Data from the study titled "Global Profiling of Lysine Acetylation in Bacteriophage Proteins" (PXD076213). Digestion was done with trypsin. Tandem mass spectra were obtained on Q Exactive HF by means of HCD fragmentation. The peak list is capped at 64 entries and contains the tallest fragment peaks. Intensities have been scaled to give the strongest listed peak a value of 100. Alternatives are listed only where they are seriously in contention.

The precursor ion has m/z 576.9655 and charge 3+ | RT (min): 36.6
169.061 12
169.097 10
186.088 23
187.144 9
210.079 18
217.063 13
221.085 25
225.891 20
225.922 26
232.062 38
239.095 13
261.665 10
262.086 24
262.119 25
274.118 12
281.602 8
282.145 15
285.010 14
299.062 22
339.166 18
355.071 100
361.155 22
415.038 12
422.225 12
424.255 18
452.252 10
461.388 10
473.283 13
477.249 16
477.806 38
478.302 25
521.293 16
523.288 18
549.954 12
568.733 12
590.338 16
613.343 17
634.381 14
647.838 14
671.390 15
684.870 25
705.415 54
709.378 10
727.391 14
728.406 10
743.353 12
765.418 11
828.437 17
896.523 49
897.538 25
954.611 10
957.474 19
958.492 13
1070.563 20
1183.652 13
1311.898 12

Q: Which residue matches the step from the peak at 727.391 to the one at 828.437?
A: The gap is 101.046, which matches threonine (T), residue mass 101.048.

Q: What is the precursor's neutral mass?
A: It comes to 1727.875 Da, via (m/z − 1.00728) × 3.

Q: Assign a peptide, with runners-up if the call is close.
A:
1. M(+15.99)NVGQILETHLGMAAK	0.99

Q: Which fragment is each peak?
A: 262.086 -> b2; 361.155 -> b3; 477.249 -> y5; 590.338 -> y6; 647.838 -> y12-NH3 2+; 684.870 -> y13 2+; 727.391 -> y7; 828.437 -> y8; 957.474 -> y9; 1070.563 -> y10; 1183.652 -> y11

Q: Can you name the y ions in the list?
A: y5, y6, y7, y8, y9, y10, y11 and y13.

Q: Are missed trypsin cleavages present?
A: It has none.